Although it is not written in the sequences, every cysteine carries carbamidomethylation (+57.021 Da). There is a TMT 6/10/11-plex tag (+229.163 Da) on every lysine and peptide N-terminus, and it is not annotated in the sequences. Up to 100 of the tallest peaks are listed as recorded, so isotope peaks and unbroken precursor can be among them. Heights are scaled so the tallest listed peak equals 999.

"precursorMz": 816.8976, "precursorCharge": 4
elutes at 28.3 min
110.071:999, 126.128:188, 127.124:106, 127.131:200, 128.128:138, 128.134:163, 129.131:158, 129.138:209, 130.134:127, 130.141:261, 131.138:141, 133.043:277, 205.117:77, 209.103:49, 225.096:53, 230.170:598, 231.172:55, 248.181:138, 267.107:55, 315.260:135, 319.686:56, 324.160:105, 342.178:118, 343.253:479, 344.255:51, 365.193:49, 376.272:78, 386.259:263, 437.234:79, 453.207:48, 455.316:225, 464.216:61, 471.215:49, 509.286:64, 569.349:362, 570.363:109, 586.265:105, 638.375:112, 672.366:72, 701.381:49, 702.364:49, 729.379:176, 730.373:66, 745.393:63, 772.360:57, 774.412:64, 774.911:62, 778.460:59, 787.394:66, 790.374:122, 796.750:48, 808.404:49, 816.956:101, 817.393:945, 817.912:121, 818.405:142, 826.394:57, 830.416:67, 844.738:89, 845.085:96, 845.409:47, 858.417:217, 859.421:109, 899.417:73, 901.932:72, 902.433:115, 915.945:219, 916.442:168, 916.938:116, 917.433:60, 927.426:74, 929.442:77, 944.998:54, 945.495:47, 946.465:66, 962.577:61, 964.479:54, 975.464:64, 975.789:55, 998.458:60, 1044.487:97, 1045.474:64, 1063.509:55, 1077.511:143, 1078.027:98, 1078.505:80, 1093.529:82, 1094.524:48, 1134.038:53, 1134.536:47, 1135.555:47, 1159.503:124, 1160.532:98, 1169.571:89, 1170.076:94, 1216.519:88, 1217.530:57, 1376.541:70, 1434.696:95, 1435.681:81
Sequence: LPECEADDGCPKPPEIAHGYVEHSV (confidence 0.99)
PTMs: only the fixed ones | Theoretical neutral mass: 3263.5633 Da | Precursor mass error: -0.6 ppm | Explained intensity: 68% | Bonds covered: 19 of 24 | Protein match: Haptoglobin (HP, P00738) | Position in protein: 83-107 | Species: Homo sapiens | Neutral mass: 3263.561 Da | Residues whose order the peaks leave open: P2-E3, P11-K12, P14-E15, Y20-V21, S24-V25
Matched peaks: 110.07 imm(H), 126.13 reporter ion, 127.12 reporter ion, 127.13 reporter ion, 128.13 reporter ion, 128.13 reporter ion, 129.13 reporter ion, 129.14 reporter ion, 130.13 reporter ion, 130.14 reporter ion, 131.14 reporter ion, 133.04 imm(C(cam)), 205.12 y2, 209.10 internal-AH, 225.10 internal-HS, 230.17 tag ion, 231.17 tag ion M+1, 267.11 internal-EH, 315.26 a1, 324.16 y3-H2O, 342.18 y3, 343.25 b1, 344.26 b1 M+1, 437.23 internal-PPEI, 453.21 y4-H2O, 455.32 internal-PK, 464.22 y8^2, 471.22 y4, 569.35 b3, 672.37 internal-GCPK, 701.38 a4, 729.38 b4, 772.36 y7-H2O, 778.46 internal-PKPPE, 790.37 y7, 844.74 b19^3, 858.42 b5, 859.42 b5 M+1, 899.42 y22^3, 915.95 b12^2, 916.44 b12^2 M+1, 916.94 b12^2 M+2, 917.43 b12^2 M+3, 927.43 y8, 929.44 b6, 945.00 y15^2, 945.50 y15^2 M+1, 964.48 b13^2, 998.46 y9, 1044.49 b7, 1077.51 b15^2, 1093.53 y10-H2O, 1094.52 y10-H2O M+1, 1134.04 b16^2, 1134.54 b16^2 M+1, 1159.50 b8, 1169.57 b17^2, 1170.08 b17^2 M+1, 1216.52 b9, 1217.53 b9 M+1, 1376.54 b10, 1434.70 y13

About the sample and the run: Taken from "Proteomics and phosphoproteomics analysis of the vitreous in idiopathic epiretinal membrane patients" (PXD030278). The sample originates from Homo sapiens. Sample conditions: material: vitreous humor. The protease here was trypsin. The fragmentation method was HCD, and the measurements were made on Orbitrap Exploris 480.